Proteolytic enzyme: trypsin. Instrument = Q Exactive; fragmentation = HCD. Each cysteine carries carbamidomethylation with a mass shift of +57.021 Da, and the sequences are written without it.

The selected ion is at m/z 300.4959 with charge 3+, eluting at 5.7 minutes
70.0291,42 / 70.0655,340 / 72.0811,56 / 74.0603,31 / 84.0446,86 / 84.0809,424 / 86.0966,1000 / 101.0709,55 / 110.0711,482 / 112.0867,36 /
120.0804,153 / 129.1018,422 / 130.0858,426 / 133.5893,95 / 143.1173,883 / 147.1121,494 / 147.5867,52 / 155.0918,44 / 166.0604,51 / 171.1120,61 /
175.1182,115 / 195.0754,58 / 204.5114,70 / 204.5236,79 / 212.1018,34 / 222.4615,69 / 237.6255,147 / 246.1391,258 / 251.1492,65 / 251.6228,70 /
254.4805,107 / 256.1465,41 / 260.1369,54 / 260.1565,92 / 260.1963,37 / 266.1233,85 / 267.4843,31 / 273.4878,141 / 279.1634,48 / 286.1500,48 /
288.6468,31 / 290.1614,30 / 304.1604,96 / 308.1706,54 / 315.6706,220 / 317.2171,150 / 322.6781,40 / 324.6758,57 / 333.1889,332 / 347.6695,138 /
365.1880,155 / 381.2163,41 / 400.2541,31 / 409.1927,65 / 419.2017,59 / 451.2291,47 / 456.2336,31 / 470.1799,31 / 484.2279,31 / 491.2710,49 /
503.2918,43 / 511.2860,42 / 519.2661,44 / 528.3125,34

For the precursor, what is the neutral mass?
898.466 Da, found by subtracting 1.00728 from the m/z and multiplying the difference by 3.

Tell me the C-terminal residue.
K, that is, lysine.

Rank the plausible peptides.
GLHQM[+15.9949]GIK (almost certain, 99%)

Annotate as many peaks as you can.
y1 147.1121
y1 2+ 74.0603
y2 260.1963
y3 317.2171
y6 2+ 365.1880
b2 171.1120
b3 308.1706
y1-H2O 129.1018
y1-NH3 130.0858
y4-CH4SO 400.2541
y5-CH4SO 528.3125
y6-CH4SO 2+ 333.1889
b3-H2O 290.1614
b4-NH3 419.2017
b5-CH4SO 519.2661
a2 143.1173
p-CH4SO 3+ 279.1634
int(LH) 251.1492
int(HQ) 266.1233
int(HQM[+15.9949]G) 470.1799
immonium Q-NH3 84.0446
immonium K-NH3 84.0809
immonium L/I 86.0966
immonium Q 101.0709
immonium H 110.0711

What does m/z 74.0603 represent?
m/z: 74.0603 | Ion: y1 2+ | Description: the last residue (K), charge 2+

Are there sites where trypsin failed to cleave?
None present.

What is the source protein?
Filamin-C (Flnc, Q8VHX6), residues 1833 to 1840.